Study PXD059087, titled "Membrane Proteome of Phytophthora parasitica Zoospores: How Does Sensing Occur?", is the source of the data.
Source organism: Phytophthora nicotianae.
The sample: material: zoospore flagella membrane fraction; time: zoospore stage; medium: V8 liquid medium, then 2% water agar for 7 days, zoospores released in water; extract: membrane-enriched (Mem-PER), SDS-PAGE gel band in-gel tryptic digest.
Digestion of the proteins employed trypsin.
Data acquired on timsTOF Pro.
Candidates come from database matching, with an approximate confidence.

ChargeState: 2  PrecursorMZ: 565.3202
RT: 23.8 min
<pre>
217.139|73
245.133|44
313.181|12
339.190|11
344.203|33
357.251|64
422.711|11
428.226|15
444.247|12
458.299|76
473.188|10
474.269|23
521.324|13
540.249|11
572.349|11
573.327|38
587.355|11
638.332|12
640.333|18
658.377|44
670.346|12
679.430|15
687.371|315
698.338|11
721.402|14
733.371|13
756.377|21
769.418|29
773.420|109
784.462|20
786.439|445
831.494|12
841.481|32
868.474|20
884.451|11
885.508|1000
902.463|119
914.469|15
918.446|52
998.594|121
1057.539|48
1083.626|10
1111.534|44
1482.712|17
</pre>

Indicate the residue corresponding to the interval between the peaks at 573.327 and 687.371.
A gap of 114.044 fits asparagine (N), residue mass 114.043.

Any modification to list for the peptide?
None.

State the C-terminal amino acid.
Lysine, i.e. K.

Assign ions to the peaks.
a2 = 217.139 | b2 = 245.133 | b3 = 344.203 | y3 = 357.251 | y4 = 458.299 | y5 = 573.327 | y6-NH3 = 670.346 | y6 = 687.371 | y7-NH3 = 769.418 | y7 = 786.439 | y8-NH3 = 868.474 | y8 = 885.508 | y9 = 998.594

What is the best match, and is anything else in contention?
MIVVNDTPIK
Estimated confidence: 99%

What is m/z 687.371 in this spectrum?
m/z 687.371 is identified as y6, representing the last 6 residues (NDTPIK), charge 1+.

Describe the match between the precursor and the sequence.
theoretical_mz=565.3179; error=+4.0 ppm.

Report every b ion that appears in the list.
b2 and b3.

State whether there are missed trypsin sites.
No site was missed.